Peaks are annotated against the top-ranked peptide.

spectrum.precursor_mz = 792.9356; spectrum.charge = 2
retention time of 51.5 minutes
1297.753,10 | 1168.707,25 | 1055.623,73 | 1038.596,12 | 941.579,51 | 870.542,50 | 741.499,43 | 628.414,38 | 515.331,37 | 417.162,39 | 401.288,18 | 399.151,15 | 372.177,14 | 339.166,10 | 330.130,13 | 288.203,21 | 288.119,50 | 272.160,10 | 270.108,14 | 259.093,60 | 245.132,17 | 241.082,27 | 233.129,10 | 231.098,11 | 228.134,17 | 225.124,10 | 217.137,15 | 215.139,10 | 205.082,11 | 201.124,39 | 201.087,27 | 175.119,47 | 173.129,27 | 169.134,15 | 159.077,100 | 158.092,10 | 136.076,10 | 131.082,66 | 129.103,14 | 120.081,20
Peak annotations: {"y1": 175.119, "y2": 288.203, "y3": 401.288, "y4": 515.331, "y5": 628.414, "y6": 741.499, "y7": 870.542, "y8": 941.579, "y9": 1055.623, "y10": 1168.707, "y11": 1297.753, "b2": 159.077, "b3": 288.119, "b4": 417.162, "y1-NH3": 158.092, "y9-NH3": 1038.596, "b3-H2O": 270.108, "b4-H2O": 399.151, "a2": 131.082, "internal AE": 201.087, "internal LN": 228.134, "internal EE-CO": 231.098, "internal EE-H2O": 241.082, "internal EE": 259.093, "internal AEE": 330.130, "internal EEL": 372.177}
Leading candidate: SAEELNAELLNLLR
Certainty: firm, 99%
PTMs: none; Elemental formula: C68H117N19O24; Monoisotopic mass: 1583.8519 Da; Mass error: +3.0 ppm; Organism: Vibrio anguillarum; Measured neutral mass: 1583.857 Da

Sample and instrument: Origin (species): Vibrio anguillarum. Peptides were produced with trypsin as the protease. For these measurements the instrument was Q Exactive and fragmentation was done by HCD.